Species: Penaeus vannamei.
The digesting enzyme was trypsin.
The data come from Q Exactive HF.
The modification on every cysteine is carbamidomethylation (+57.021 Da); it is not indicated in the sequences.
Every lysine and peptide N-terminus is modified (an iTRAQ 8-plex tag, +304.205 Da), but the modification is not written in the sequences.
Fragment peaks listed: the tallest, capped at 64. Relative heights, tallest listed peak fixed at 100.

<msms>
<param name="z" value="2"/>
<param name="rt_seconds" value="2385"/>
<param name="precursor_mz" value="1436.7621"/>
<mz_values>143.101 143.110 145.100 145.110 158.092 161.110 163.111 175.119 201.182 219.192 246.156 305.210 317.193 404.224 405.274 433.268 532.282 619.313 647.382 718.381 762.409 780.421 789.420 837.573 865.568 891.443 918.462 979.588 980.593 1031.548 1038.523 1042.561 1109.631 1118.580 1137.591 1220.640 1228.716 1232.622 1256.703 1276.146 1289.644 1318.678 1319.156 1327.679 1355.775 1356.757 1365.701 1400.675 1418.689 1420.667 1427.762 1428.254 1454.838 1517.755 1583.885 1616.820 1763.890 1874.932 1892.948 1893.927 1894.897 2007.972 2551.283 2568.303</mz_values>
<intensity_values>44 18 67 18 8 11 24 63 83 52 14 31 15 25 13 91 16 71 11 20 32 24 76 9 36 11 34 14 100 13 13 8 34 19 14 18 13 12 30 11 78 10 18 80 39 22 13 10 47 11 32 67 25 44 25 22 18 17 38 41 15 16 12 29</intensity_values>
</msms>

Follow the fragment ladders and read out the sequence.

Precursor neutral mass is 2871.510 Da (m/z 1436.7621, charge state 2+).

Start at 19.018 (water plus a proton) and follow the y series from the C-terminus:
y1 175.119: +156.101 = R
y2 246.156: +71.037 = A
y3 317.193: +71.037 = A
y4 404.224: +87.031 = S
y5 532.282: +128.058 = Q
y6 619.313: +87.031 = S
y7 718.381: +99.068 = V
y8 789.420: +71.039 = A
y9 918.462: +129.042 = E
y10 1031.548: +113.086 = L/I
y11 1118.580: +87.032 = S
y12 1232.622: +114.042 = N
y13 1289.644: +57.022 = G
y14 1418.689: +129.045 = E
y15 1517.755: +99.066 = V
y16 1616.820: +99.065 = V
y17 1763.890: +147.070 = F
y18 1892.948: +129.058 = E
y19 2007.972: +115.024 = D
Taking the last y ion from MH+ leaves 864.54 = a gap consistent with K(+304.21) + Q, after taking off the terminal +304.21

b ladder as read from the N-terminus, with a proton (1.007) as the base:
b1 433.268: +432.261 = Q with the terminal +304.21
b2 865.568: +432.300 = K(+304.21)
b3 980.593: +115.025 = D
b4 1109.631: +129.038 = E
b5 1256.703: +147.072 = F
b6 1355.775: +99.072 = V
b7 1454.838: +99.063 = V
b8 1583.885: +129.047 = E

Match: QKDEFVVEGNSIEAVSQSAAR, calculated mass 2871.519 Da. The steps do not tell L from I, so the letters chosen there are not shown by the ladders.

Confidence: very high
Explained peaks: {"158.092": "y1-NH3", "175.119": "y1", "246.156": "y2", "305.210": "intact tag", "317.193": "y3", "404.224": "y4", "405.274": "a1", "433.268": "b1", "532.282": "y5", "619.313": "y6", "718.381": "y7", "789.420": "y8", "837.573": "a2", "865.568": "b2", "918.462": "y9", "980.593": "b3", "1031.548": "y10", "1042.561": "b13 2+", "1109.631": "b4", "1118.580": "y11", "1220.640": "y20 2+", "1228.716": "a5", "1232.622": "y12", "1256.703": "b5", "1289.644": "y13", "1355.775": "b6", "1400.675": "y14-H2O", "1418.689": "y14", "1427.762": "parent-H2O 2+", "1428.254": "parent-NH3 2+", "1454.838": "b7", "1517.755": "y15", "1583.885": "b8", "1616.820": "y16", "1763.890": "y17", "1874.932": "y18-H2O", "1892.948": "y18", "2007.972": "y19"}